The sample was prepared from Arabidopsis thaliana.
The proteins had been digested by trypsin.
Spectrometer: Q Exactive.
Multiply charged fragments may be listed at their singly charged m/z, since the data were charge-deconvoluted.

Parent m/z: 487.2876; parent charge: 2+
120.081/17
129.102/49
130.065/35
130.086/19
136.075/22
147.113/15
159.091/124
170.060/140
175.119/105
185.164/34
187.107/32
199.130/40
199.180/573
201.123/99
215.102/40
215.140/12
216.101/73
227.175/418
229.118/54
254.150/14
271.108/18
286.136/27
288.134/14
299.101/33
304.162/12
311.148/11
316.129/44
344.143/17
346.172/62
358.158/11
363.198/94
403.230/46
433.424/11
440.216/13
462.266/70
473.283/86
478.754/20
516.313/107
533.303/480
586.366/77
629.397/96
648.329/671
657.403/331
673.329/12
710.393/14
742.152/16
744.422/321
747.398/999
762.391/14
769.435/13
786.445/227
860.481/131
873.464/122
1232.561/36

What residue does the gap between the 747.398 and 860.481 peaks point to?
Difference 113.083, in line with leucine or isoleucine (L/I) (residue mass 113.084).

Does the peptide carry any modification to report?
No.

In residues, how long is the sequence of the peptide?
Peptide length = 9 residues.

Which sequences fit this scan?
1. LLVDAVTSR 0.99

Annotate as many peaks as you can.
y1+ (175.119) | y3+ (363.198) | y4+ (462.266) | y5+ (533.303) | y6+ (648.329) | y7+ (747.398) | y8+ (860.481) | b2+ (227.175) | y3-NH3+ (346.172) | a2+ (199.180) | int VD-CO (187.107) | int VT (201.123) | int VD (215.102)

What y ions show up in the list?
y1, y3, y4, y5, y6, y7 and y8.

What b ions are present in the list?
b2.

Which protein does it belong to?
(thale cress) hypothetical protein (AT9943_LOCUS7311, A0A7G2E7Z7), residues 1725 to 1733; number of other genes with the same peptide: 4.